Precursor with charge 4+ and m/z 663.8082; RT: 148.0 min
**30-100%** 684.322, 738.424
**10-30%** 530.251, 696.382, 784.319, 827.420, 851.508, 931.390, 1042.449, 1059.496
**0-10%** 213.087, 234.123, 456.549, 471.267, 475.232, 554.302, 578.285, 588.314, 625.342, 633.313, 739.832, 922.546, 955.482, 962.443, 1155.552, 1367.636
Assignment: NFQQHC(cam)VAGIEPDAEQMAAHLER via the M+1 peak - strong, 90%
Bonds covered: 9 of 22
Assignments:
234.123  a2
456.549  y12+++
554.302  y4
578.285  y10++
625.342  y5
684.322  y12++
696.382  y6
739.832  b13-H2O++
827.420  y7
955.482  y8
1042.449  b9
1155.552  b10
1367.636  y12
Probable second peptide in the scan: DRAGGPDDFPDDVEELSR (3+), giving b8 784.319, b9 931.390, y8 962.443, y9 1059.496

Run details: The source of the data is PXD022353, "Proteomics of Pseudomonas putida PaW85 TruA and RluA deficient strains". Organism of origin: Pseudomonas putida KT2440. Enzyme: trypsin. Measurements were performed with LTQ Orbitrap XL as the instrument.